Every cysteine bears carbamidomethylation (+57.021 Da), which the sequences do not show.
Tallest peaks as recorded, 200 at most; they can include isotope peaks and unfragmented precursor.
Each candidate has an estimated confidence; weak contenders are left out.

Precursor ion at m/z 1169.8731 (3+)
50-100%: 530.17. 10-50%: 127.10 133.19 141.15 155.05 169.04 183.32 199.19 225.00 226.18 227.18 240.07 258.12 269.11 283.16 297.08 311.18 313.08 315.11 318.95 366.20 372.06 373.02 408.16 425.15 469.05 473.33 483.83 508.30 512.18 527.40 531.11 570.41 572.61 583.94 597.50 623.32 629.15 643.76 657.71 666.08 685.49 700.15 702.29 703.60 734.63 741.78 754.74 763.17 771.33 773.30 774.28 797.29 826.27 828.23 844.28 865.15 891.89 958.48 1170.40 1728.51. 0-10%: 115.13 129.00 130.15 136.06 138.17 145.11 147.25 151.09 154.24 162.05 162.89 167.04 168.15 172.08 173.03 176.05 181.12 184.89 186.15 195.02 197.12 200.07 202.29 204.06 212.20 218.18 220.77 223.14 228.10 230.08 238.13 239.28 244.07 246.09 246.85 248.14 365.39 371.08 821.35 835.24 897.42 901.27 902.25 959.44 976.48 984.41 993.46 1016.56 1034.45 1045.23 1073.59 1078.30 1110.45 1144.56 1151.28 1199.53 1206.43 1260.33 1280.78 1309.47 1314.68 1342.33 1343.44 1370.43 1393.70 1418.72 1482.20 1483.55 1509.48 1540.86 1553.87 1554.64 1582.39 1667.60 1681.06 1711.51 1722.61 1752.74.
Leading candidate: LLPCLHSACSACLGPAAPAAANSSGDGGAAGDGTGPAK
Estimated probability: 0.99
PTMs: only the fixed ones; Elemental formula: C143H231N45O52S3; Calculated monoisotopic mass: 3506.5977 Da; Precursor error: -0.1 ppm; Backbone bonds with an ion: 16 of 37; Measured neutral mass: 3506.597 Da
Matched peaks: 129.00: y1-H2O+, 199.19: a2+, 218.18: y2+, 297.08: y3-H2O+, 315.11: y3+, 372.06: y4+, 373.02: y4+ isotope, 473.33: y5+, 512.18: y6-H2O+, 530.17: y6+, 531.11: y6+ isotope, 570.41: b10++, 702.29: y8+, 773.30: y9+, 821.35: b7+, 826.27: y10-H2O+, 844.28: y10+, 865.15: y21++, 901.27: y11+, 958.48: y12+, 959.44: y12+ isotope, 984.41: y24++, 1034.45: b9-H2O+, 1073.59: y13+, 1199.53: y15-H2O+, 1483.55: b13+, 1728.51: y21+

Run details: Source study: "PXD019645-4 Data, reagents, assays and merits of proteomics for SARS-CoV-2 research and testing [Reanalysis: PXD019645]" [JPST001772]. Proteolysis was carried out with trypsin. The data come from Orbitrap Fusion Lumos. Fragment tolerance: 0.5 m/z.